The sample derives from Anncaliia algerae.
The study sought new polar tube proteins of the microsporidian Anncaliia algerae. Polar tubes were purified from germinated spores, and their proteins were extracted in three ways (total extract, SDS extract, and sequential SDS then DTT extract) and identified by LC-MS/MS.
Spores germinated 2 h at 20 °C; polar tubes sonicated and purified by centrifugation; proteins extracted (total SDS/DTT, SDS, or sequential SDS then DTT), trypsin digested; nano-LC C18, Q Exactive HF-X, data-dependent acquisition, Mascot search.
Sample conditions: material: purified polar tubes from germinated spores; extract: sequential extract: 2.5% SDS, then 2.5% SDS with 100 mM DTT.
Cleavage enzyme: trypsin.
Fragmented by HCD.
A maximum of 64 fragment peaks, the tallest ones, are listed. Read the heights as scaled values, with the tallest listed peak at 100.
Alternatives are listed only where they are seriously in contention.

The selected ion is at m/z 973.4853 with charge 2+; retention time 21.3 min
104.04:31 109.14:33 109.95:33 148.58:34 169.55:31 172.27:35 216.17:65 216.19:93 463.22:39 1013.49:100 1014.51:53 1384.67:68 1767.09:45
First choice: ALYDVENKPTQVSYYR (0.60)
Peak identities:
104.04 31 ?
109.14 33 ?
109.95 33 ?
148.58 34 ?
169.55 31 ?
172.27 35 ?
216.17 65 ?
216.19 93 ?
463.22 39 b4+
1013.49 100 y8+
1014.51 53 ?
1384.67 68 y11+
1767.09 45 ?